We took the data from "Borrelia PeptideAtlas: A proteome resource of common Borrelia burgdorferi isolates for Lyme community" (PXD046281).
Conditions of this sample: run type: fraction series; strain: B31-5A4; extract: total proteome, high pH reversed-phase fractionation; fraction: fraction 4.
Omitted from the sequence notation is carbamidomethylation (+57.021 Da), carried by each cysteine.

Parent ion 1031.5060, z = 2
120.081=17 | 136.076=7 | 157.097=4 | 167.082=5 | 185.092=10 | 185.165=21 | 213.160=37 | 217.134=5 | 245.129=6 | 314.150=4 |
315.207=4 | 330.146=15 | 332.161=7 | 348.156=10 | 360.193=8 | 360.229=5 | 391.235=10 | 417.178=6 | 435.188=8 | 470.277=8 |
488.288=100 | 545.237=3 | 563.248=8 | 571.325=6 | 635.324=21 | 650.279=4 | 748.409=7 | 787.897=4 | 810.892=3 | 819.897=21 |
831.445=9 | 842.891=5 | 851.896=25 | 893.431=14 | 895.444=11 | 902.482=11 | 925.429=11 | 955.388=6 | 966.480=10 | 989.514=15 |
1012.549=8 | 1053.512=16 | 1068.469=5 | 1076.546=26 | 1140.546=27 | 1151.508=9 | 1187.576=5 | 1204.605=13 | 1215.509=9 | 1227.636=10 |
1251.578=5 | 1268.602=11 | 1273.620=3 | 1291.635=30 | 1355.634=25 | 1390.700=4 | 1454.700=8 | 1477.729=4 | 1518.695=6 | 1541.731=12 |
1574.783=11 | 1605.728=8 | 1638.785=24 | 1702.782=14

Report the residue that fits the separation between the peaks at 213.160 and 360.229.
Gap 147.069: phenylalanine (F), residue mass 147.068.

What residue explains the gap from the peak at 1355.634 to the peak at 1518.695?
The interval measures 163.061 and matches tyrosine (Y), residue mass 163.063.

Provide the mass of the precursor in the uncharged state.
From (m/z − 1.00728) × 2 we get 2060.997 Da.

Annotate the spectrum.
- 391.24: y3
- 488.29: y4
- 635.32: y5
- 748.41: y6
- 895.44: y7
- 966.48: y8
- 1053.51: y9
- 1140.55: y10
- 1268.60: y11
- 1355.63: y12
- 1518.70: y13
- 1605.73: y14
- 1702.78: y15
- 851.90: y15²⁺
- 925.43: y16²⁺
- 213.16: b2
- 360.23: b3
- 470.28: y4-H2O
- 571.33: y5-CH4SO
- 831.45: y7-CH4SO
- 902.48: y8-CH4SO
- 989.51: y9-CH4SO
- 1076.55: y10-CH4SO
- 1204.61: y11-CH4SO
- 1251.58: y11-NH3
- 1291.64: y12-CH4SO
- 1454.70: y13-CH4SO
- 1541.73: y14-CH4SO
- 1638.79: y15-CH4SO
- 819.90: y15-CH4SO²⁺
- 842.89: y15-H2O²⁺
- 893.43: y16-CH4SO²⁺
- 185.17: a2
- 157.10: int PS-CO
- 167.08: int PS-H2O
- 185.09: int PS
- 217.13: int FP-CO
- 245.13: int FP
- 314.15: int FPS-H2O
- 330.15: int PSY-H2O
- 332.16: int FPS
- 348.16: int PSY
- 435.19: int PSYS
- 563.25: int PSYSQ
- 650.28: int PSYSQS
- 120.08: immonium F
- 136.08: immonium Y

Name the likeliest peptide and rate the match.
VLFPSYSQSSAM(+15.99)IM(+15.99)PPFK
Estimated probability: 0.99